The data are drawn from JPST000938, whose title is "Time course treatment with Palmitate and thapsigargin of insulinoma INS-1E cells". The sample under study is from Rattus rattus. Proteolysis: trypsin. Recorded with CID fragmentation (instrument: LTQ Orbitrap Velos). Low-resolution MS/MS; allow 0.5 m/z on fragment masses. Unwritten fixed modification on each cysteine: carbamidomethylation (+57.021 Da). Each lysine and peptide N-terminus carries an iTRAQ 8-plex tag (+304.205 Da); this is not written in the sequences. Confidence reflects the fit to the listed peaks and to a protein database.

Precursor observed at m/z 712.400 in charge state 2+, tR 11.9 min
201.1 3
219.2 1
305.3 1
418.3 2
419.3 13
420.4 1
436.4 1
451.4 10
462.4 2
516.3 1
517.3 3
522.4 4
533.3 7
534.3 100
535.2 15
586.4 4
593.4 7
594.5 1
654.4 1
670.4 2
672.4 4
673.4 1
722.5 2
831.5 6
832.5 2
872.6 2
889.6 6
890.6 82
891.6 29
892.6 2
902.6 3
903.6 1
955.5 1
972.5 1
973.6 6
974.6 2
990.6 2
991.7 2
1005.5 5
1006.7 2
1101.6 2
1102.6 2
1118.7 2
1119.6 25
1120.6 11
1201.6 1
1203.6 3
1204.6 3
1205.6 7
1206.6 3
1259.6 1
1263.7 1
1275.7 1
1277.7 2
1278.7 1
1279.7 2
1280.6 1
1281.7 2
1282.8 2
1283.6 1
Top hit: NDPAEAAK
P(correct): 99%
Theoretical neutral mass: 1422.7928 Da
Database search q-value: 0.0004
Protein: Major vault protein (Mvp, Q62667)
Position in protein: 553-560
Measured neutral mass: 1422.785 Da
Ions assigned: 451.4 y1, 522.4 y2, 593.4 y3, 890.6 y6, 1005.5 y7, 419.3 b1, 534.3 b2, 831.5 b5, 902.6 b6, 973.6 b7, 872.6 y6-H2O, 517.3 b2-NH3, 420.4 b1 M+1, 535.2 b2 M+1, 594.5 y3 M+1, 832.5 b5 M+1, 891.6 y6 M+1, 903.6 b6 M+1, 974.6 b7 M+1, 1006.7 y7 M+1